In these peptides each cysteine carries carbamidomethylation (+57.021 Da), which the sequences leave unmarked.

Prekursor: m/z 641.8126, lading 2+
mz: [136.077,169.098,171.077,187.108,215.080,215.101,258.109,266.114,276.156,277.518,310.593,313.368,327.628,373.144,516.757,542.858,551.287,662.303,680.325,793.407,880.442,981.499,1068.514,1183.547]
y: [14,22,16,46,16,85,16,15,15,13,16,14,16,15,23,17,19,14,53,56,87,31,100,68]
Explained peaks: a2 at 187.11 | b2 at 215.10 | internal EQ at 258.11 | y2 at 276.16 | y4 at 551.29 | y5-H2O at 662.30 | y5 at 680.33 | y6 at 793.41 | y7 at 880.44 | y8 at 981.50 | y9 at 1068.51 | y10 at 1183.55
Potential peptides:
- VDSTSIEQFEK [near certain]
Modifications: none
Elemental formula: C55H87N13O22
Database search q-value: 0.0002
From protein: J domain-containing protein (RvY_01572-1, A0A1D1UH27)
Protein positions: 108-118
Observed mass: 1281.611 Da
Stretches of unproven order: Q8-F9, E10-K11

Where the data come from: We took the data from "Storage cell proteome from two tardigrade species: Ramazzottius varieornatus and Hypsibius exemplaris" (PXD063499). Species listed for the study: Ramazzottius varieornatus and Hypsibius exemplaris. Digestion: trypsin. Acquisition details: instrument Orbitrap Exploris 480, fragmentation HCD.